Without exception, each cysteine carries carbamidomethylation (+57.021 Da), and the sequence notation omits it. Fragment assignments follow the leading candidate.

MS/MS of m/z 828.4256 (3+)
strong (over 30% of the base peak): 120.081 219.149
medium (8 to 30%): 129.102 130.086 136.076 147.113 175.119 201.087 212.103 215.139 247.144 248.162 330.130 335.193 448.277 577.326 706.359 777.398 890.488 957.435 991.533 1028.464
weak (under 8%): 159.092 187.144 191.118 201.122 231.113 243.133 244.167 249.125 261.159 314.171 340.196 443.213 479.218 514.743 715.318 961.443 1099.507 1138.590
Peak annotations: {"120.081": "immonium F", "129.102": "y(1)-H2O", "130.086": "y(1)-NH3", "147.113": "y(1)", "159.092": "y(3)-H2O++", "187.144": "int TL-CO", "201.087": "int EA", "201.122": "int IS", "212.103": "int PN", "215.139": "int TL", "219.149": "a(2)", "231.113": "int FT-H2O", "243.133": "int LE", "247.144": "b(2)", "248.162": "y(2)", "249.125": "int FT", "314.171": "int LEA", "330.130": "int AEE", "335.193": "y(3)", "340.196": "int PNK", "443.213": "int LAEE", "448.277": "y(4)", "577.326": "y(5)", "706.359": "y(6)", "777.398": "y(7)", "890.488": "y(8)", "961.443": "b(8)", "991.533": "y(9)", "1138.590": "y(10)"}
Peptide candidates:
- VFPNKEDMLEAAFTLAEEISTK (99%)
Formula: C111H175N25O37S
Calculated monoisotopic mass: 2482.2301 Da
Precursor error: +10.0 ppm
Intensity explained: 82%
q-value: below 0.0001
Protein match: Enoyl-CoA hydratase 1 (ECH1, A0ABI8AAK7)
Organism: Felis catus
Precursor neutral mass: 2482.255 Da
Residues the ladder does not order: V1-F2, P3-M8, L9-A12

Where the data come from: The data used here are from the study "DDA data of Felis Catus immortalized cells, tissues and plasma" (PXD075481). Species: Felis catus. Experimental condition: material: brain tissue; health: healthy. Digestion of the proteins employed trypsin. The spectra come from Q Exactive HF, and fragmentation was by HCD.